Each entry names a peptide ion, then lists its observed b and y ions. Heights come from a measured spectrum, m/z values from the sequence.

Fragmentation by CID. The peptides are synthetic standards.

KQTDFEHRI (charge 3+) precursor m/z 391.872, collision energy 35
213.135 302 y(3)^2+
257.161 23 b(2)
277.656 93 y(4)^2+
288.203 139 y(2)
351.190 999 y(5)^2+
375.177 46 b(6)^2+
408.704 23 y(6)^2+
425.262 604 y(3)
443.706 46 b(7)^2+
459.227 302 y(7)^2+
473.235 372 b(4)
521.757 232 b(8)^2+
523.257 441 y(8)^2+
554.305 163 y(4)
620.304 116 b(5)
701.373 23 y(5)
749.346 46 b(6)

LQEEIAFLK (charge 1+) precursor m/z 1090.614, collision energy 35
371.193 50 b(3)
407.265 350 y(3)
478.302 639 y(4)
500.235 250 b(4)
591.386 559 y(5)
613.319 140 b(5)
684.356 400 b(6)
720.429 410 y(6)
831.425 999 b(7)
849.472 350 y(7)
944.509 539 b(8)
977.530 50 y(8)

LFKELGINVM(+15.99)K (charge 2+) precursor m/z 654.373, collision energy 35
261.160 48 b(2)
294.148 81 y(2)
389.255 64 b(3)
393.217 48 y(3)
458.269 32 b(8)^2+
507.260 306 y(4)
518.297 322 b(4)
524.297 999 y(9)^2+
581.320 32 b(10)^2+
597.831 322 y(10)^2+
620.344 129 y(5)
631.381 532 b(5)
677.365 500 y(6)
688.403 64 b(6)
790.449 451 y(7)
801.487 258 b(7)
915.530 64 b(8)
919.492 516 y(8)
1014.598 113 b(9)
1047.587 177 y(9)
1161.634 81 b(10)

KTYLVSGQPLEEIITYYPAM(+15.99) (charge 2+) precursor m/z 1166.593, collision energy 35
334.143 281 y(3)
497.206 635 y(4)
506.297 31 b(4)
605.366 125 b(5)
660.270 94 y(5)
692.398 31 b(6)
749.419 31 b(7)
761.317 177 y(6)
874.401 94 y(7)
877.478 416 b(8)
918.493 42 b(16)^2+
974.531 10 b(9)
987.486 42 y(8)
1000.025 146 b(17)^2+
1048.551 42 b(18)^2+
1084.070 52 b(19)^2+
1087.615 94 b(10)
1116.528 42 y(9)
1216.657 114 b(11)
1245.571 21 y(10)
1345.700 94 b(12)
1455.708 208 y(12)
1458.784 219 b(13)
1571.868 500 b(14)
1640.788 21 y(14)
1672.916 198 b(15)
1727.820 62 y(15)
1826.888 10 y(16)
1835.979 624 b(16)
1999.042 999 b(17)

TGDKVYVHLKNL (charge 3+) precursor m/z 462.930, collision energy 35
159.076 57 b(2)
201.603 57 b(4)^2+
244.166 57 y(4)^2+
246.145 114 y(2)
274.103 86 b(3)
312.695 657 y(5)^2+
332.669 29 b(6)^2+
362.229 143 y(6)^2+
374.240 285 y(3)
382.203 86 b(7)^2+
402.198 114 b(4)
443.761 371 y(7)^2+
450.732 542 b(8)^2+
487.324 599 y(4)
493.295 200 y(8)^2+
501.267 143 b(5)
507.274 314 b(9)^2+
557.343 342 y(9)^2+
571.322 999 b(10)^2+
614.856 542 y(10)^2+
624.383 428 y(5)
628.343 742 b(11)^2+
643.367 257 y(11)^2+
664.330 285 b(6)
723.451 57 y(6)
763.398 485 b(7)
900.457 57 b(8)
1013.541 57 b(9)

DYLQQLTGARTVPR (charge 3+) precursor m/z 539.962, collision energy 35
175.119 380 y(1)
272.172 48 y(2)
279.098 333 b(2)
314.698 48 y(5)^2+
350.217 48 y(6)^2+
371.240 24 y(3)
378.727 476 y(7)^2+
392.182 214 b(3)
429.251 404 y(8)^2+
472.288 95 y(4)
485.793 404 y(9)^2+
520.240 119 b(4)
549.823 809 y(10)^2+
573.799 48 b(10)^2+
613.852 999 y(11)^2+
624.323 24 b(11)^2+
628.389 24 y(5)
648.299 48 b(5)
670.394 785 y(12)^2+
673.857 71 b(12)^2+
722.383 48 b(13)^2+
756.448 119 y(7)
761.383 119 b(6)
862.430 95 b(7)

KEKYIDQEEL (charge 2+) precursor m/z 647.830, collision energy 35
258.145 55 b(2)
261.145 139 y(2)
331.697 111 b(5)^2+
386.240 250 b(3)
389.211 416 b(6)^2+
390.187 55 y(3)
453.240 83 b(7)^2+
517.761 805 b(8)^2+
518.246 222 y(4)
519.261 28 y(8)^2+
549.303 139 b(4)
582.283 943 b(9)^2+
583.782 999 y(9)^2+
633.273 166 y(5)
662.387 83 b(5)
777.414 361 b(6)
905.473 166 b(7)
1034.515 389 b(8)
1037.515 111 y(8)
1166.558 83 y(9)

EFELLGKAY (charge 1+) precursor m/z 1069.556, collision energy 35
381.213 30 y(3)
406.161 50 b(3)
438.235 110 y(4)
519.245 90 b(4)
551.319 60 y(5)
632.329 190 b(5)
664.403 70 y(6)
689.350 120 b(6)
793.445 30 y(7)
817.445 140 b(7)
888.483 999 b(8)
940.514 50 y(8)

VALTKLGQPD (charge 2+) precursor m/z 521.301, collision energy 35
171.113 130 b(2)
231.098 669 y(2)
284.197 100 b(3)
313.715 20 b(6)^2+
329.182 20 y(6)^2+
342.226 40 b(7)^2+
359.156 70 y(3)
379.706 20 y(7)^2+
385.245 150 b(4)
406.255 50 b(8)^2+
416.178 100 y(4)
436.248 519 y(8)^2+
454.782 320 b(9)^2+
471.766 160 y(9)^2+
513.340 629 b(5)
529.262 90 y(5)
626.424 110 b(6)
657.357 420 y(6)
683.445 639 b(7)
758.404 490 y(7)
811.504 999 b(8)
871.488 579 y(8)
908.556 20 b(9)
942.525 50 y(9)

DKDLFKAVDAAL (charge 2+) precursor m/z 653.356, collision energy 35
203.139 30 y(2)
244.129 70 b(2)
274.176 30 y(3)
344.205 10 y(7)^2+
359.156 110 b(3)
389.203 50 y(4)
409.724 10 b(7)^2+
459.258 50 b(8)^2+
472.240 190 b(4)
474.282 10 y(9)^2+
488.271 70 y(5)
516.772 170 b(9)^2+
531.795 50 y(10)^2+
552.290 200 b(10)^2+
559.309 70 y(6)
587.809 999 b(11)^2+
595.843 300 y(11)^2+
619.309 350 b(5)
687.404 200 y(7)
747.404 200 b(6)
818.441 170 b(7)
834.472 300 y(8)
917.509 410 b(8)
947.556 200 y(9)
1032.536 190 b(9)
1062.583 350 y(10)
1103.573 170 b(10)
1174.610 70 b(11)

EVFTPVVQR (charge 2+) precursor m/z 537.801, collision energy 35
175.119 20 y(1)
229.118 70 b(2)
299.687 50 y(5)^2+
303.178 80 y(2)
350.211 60 y(6)^2+
376.187 40 b(3)
402.246 80 y(3)
423.745 90 y(7)^2+
477.234 110 b(4)
501.314 30 y(4)
598.367 999 y(5)
673.356 10 b(6)
699.415 120 y(6)
772.424 10 b(7)
846.483 190 y(7)

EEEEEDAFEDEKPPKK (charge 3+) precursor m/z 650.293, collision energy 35
235.160 20 y(4)^2+
259.092 120 b(2)
299.208 30 y(5)^2+
363.729 70 y(6)^2+
372.261 10 y(3)
388.135 40 b(3)
421.243 70 y(7)^2+
469.313 90 y(4)
485.764 140 y(8)^2+
559.298 220 y(9)^2+
594.817 200 y(10)^2+
597.408 30 y(5)
652.330 30 y(11)^2+
716.851 999 y(12)^2+
726.451 30 y(6)
781.373 699 y(13)^2+
837.836 30 b(14)^2+
841.478 30 y(7)
845.894 380 y(14)^2+
901.884 20 b(15)^2+
910.415 20 y(15)^2+
970.520 10 y(8)

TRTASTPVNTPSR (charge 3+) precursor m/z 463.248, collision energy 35
175.119 30 y(1)
287.651 91 y(5)^2+
309.664 61 b(6)^2+
358.190 363 b(7)^2+
359.204 272 y(3)
385.711 999 y(7)^2+
407.725 878 b(8)^2+
436.235 61 y(8)^2+
515.270 394 y(10)^2+
574.294 575 y(5)
618.321 666 b(6)
673.363 30 y(6)
770.416 61 y(7)
814.442 121 b(8)

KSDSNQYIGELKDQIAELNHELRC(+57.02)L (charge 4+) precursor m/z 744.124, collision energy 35
331.161 20 b(3)
414.213 80 y(6)^2+
448.234 50 y(3)
471.235 20 y(7)^2+
527.777 60 y(8)^2+
532.236 10 b(5)
561.318 140 y(4)
580.302 40 y(14)^3+
592.298 10 y(9)^2+
618.299 170 b(11)^2+
627.817 60 y(10)^2+
660.295 80 b(6)
661.011 30 y(16)^3+
678.344 10 b(18)^3+
680.018 100 y(17)^3+
684.359 50 y(11)^2+
690.360 130 y(5)
716.359 150 b(19)^3+
717.712 40 y(18)^3+
748.388 20 y(12)^2+
762.045 50 b(20)^3+
772.067 40 y(19)^3+
803.889 50 b(14)^2+
805.059 110 b(21)^3+
805.901 370 y(13)^2+
814.753 10 y(20)^3+
823.358 70 b(7)
827.419 100 y(6)
842.754 20 b(22)^3+
852.767 30 y(21)^3+
860.431 50 b(15)^2+
869.949 190 y(14)^2+
881.778 100 y(22)^3+
894.788 50 b(23)^3+
895.950 40 b(16)^2+
920.120 210 y(23)^3+
926.491 90 y(15)^2+
936.442 70 b(8)
941.462 90 y(7)
948.131 20 b(24)^3+
949.131 999 y(24)^3+
960.471 100 b(17)^2+
991.012 30 y(16)^2+
993.464 20 b(9)
1017.013 40 b(18)^2+
1019.523 320 y(17)^2+
1054.546 30 y(8)
1074.034 80 b(19)^2+
1076.065 120 y(18)^2+
1122.506 90 b(10)
1157.597 60 y(19)^2+
1183.589 20 y(9)
1235.590 50 b(11)
1254.626 30 y(10)